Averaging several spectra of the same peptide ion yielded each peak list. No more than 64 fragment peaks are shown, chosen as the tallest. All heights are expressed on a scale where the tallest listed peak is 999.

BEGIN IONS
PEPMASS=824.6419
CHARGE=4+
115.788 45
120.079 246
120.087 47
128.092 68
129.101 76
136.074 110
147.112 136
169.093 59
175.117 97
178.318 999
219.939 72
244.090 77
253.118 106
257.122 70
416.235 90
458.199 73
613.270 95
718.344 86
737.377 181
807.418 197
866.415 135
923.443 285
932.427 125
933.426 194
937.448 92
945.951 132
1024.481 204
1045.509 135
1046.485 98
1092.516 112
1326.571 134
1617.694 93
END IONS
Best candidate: EAEGSHIM[Oxidation]LGAQN[Deamidated]VDLNLSGAFTGETSAAM[Oxidation]LK
Chance of being right: 0.30
Alternative assignments: EAEGSHIM[Oxidation]LGAQNVDLN[Deamidated]LSGAFTGETSAAM[Oxidation]LK, 0.30
Positional isomers that this scan does not fully resolve.
Fragment matches (first sequence):
y1: 147.112
y7: 737.377
y8: 866.415
y9: 923.443
y10: 1024.481
y21++: 1092.516
y1-H2O: 129.101
internal GAQ: 257.122
immonium F: 120.079

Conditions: Species sampled: Escherichia coli. Fragmentation was carried out by HCD.